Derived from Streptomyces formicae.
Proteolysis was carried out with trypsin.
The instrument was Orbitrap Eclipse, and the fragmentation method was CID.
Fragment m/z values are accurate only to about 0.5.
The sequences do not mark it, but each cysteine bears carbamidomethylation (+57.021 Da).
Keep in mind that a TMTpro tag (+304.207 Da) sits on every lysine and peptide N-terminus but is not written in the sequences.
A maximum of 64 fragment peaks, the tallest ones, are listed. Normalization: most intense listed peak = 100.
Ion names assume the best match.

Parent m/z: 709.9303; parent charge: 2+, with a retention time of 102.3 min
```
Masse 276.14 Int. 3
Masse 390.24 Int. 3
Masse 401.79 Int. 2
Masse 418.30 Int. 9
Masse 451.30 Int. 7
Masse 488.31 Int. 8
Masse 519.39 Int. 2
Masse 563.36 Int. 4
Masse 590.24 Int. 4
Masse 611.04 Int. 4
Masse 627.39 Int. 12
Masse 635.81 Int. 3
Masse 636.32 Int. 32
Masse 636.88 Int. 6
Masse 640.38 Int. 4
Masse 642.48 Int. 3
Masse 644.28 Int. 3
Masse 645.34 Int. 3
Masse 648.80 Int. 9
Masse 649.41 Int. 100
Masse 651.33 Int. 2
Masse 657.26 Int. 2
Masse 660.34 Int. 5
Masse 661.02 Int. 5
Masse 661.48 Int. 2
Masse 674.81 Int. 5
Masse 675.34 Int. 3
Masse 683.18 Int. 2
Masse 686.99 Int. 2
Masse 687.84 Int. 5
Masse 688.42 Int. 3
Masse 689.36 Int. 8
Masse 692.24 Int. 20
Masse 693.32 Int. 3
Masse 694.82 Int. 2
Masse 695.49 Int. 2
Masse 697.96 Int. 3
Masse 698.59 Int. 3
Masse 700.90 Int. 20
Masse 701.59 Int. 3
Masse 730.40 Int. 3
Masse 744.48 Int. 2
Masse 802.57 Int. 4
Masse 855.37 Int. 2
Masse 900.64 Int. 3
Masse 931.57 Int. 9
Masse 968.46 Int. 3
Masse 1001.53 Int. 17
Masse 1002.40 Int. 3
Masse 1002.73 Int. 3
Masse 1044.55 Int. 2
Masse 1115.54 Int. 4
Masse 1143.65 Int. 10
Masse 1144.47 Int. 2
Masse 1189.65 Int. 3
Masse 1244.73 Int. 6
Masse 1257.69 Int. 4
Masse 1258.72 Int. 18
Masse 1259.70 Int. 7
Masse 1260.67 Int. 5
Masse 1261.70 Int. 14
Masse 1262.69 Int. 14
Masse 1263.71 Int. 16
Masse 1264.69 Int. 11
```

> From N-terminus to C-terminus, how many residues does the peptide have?
Peptide length = 10 residues.

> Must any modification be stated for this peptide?
Negative.

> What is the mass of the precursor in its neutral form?
1417.846 Da = 2 × (m/z − 1.00728).

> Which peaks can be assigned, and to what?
{"488.31": "y4", "730.40": "y6 +LE", "900.64": "y8 +AV", "1001.53": "y9 +T", "418.30": "b1 +I", "519.39": "b2 +T", "590.24": "b3 +A", "689.36": "b4 +V", "802.57": "b5 +L", "931.57": "b6 +E", "1244.73": "b9 +ALE", "390.24": "a1", "700.90": "precursor-18^2", "1002.40": "y9 iso1"}

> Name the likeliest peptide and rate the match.
1. ITAVLEALER (99%)

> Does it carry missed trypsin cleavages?
None were missed.

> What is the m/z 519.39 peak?
At m/z 519.39 the ion is b2, which denotes the first 2 residues (IT), charge 1+.